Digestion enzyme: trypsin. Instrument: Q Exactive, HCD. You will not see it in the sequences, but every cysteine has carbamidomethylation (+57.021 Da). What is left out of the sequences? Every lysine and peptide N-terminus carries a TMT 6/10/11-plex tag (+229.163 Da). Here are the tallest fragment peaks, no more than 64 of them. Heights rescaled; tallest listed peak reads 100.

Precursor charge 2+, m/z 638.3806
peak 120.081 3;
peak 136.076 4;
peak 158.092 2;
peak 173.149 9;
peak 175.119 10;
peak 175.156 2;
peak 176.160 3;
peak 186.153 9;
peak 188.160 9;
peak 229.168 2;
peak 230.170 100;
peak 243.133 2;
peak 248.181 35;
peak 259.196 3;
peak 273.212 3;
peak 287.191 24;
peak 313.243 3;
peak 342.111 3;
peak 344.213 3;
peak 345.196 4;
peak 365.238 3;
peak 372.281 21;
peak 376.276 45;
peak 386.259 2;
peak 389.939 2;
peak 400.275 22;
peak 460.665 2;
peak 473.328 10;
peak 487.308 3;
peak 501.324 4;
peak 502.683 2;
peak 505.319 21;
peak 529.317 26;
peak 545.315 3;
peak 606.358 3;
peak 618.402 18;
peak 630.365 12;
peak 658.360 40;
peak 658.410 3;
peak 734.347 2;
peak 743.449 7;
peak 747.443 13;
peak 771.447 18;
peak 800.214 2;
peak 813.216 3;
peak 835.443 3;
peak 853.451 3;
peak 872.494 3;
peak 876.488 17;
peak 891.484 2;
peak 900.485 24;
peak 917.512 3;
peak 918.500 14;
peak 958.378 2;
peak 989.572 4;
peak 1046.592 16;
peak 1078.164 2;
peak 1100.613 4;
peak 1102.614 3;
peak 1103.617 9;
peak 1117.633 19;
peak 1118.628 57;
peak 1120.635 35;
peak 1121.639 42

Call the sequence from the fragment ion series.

With m/z 638.3806 and charge 2+, the precursor has a neutral mass of 1274.747 Da.

y series read C-terminus first; origin at water plus a proton (19.018):
y1 376.276: +357.258 = K(+229.16)
y2 505.319: +129.043 = E
y3 618.402: +113.083 = L/I
y4 747.443: +129.041 = E
y5 876.488: +129.045 = E
y6 989.572: +113.084 = L/I
Between the last y ion and the whole peptide (MH+): 286.18 = G with the terminal +229.16

Reading from the N-terminal end, the b series starts at a proton (1.007):
b1 287.191: +286.184 = G with the terminal +229.16
b2 400.275: +113.084 = L/I
b3 529.317: +129.042 = E
b4 658.360: +129.043 = E
b5 771.447: +113.087 = L/I
b6 900.485: +129.038 = E
Going from the last b ion to the whole peptide (MH+ minus water): 357.26 = K(+229.16)

The peptide assignment is GIEELEK, for which the calculated mass is 1274.749 Da. Note that the steps do not separate L from I.

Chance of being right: 99%
Peak annotations: 376.276 y(1), 505.319 y(2), 618.402 y(3), 747.443 y(4), 876.488 y(5), 989.572 y(6), 287.191 b(1), 400.275 b(2), 529.317 b(3), 658.360 b(4), 771.447 b(5), 900.485 b(6), 487.308 y(2)-H2O, 259.196 a(1), 372.281 a(2), 501.324 a(3), 630.365 a(4), 743.449 a(5), 872.494 a(6), 230.170 whole tag